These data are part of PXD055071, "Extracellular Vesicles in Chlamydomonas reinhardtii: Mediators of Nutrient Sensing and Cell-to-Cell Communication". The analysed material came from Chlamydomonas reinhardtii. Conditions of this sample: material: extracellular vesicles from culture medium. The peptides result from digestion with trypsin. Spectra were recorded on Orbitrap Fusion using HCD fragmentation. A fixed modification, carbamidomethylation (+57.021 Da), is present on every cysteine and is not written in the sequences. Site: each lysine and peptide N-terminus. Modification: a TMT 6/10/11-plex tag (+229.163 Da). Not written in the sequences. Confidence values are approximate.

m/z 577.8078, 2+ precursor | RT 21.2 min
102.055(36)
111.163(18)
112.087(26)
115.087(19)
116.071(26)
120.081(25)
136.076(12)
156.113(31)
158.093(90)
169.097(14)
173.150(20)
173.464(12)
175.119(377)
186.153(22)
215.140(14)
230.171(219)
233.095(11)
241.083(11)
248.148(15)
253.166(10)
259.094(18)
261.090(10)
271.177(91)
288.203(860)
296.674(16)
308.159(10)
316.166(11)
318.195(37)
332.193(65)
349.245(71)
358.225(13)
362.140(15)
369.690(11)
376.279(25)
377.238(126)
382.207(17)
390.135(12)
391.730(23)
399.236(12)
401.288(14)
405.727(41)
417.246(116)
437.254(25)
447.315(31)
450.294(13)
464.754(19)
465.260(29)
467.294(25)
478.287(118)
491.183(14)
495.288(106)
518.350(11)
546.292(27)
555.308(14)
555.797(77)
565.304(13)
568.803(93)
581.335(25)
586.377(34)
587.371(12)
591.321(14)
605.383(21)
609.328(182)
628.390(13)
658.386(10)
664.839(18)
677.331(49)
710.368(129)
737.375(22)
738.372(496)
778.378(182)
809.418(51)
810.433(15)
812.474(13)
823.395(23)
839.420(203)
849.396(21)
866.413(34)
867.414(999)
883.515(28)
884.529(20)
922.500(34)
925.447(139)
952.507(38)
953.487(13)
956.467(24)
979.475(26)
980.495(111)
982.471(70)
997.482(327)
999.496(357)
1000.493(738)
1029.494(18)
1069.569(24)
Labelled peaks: y1 +R (175.119), y2 +I (288.203), y3 +E (417.246), y4 +E (546.292), y5 +M (677.331), y6 +T (778.378), b1 +F (377.238), b2 +T (478.287), b3 +M (609.328), b4 +E (738.372), b5 +E (867.414), b6 +I (980.495), y1-NH3 (158.093), y2-NH3 (271.177), y3-H2O (399.236), b3-H2O (591.321), b5-H2O (849.396), a1 (349.245), a2 (450.294), a3 (581.335), a5 (839.420), a6 (952.507), parent-H2O(2+) (568.803), int. TM (233.095), int. EE-H2O (241.083), int. EE (259.094), int. ME (261.090), int. TME (362.140), int. MEE (390.135), int. TMEE (491.183), Imm-E (102.055), Imm-R-NH3 (112.087), Imm-F (120.081), tag ion (230.171)
Candidates, best first: {"FTMEEIR": 0.99}
Modifications: only the fixed ones
Formula: C48[13C]4H84N11[15N]O15S
Explained intensity: 61%
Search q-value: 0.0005
Species: Chlamydomonas reinhardtii
Residues the ladder does not order: none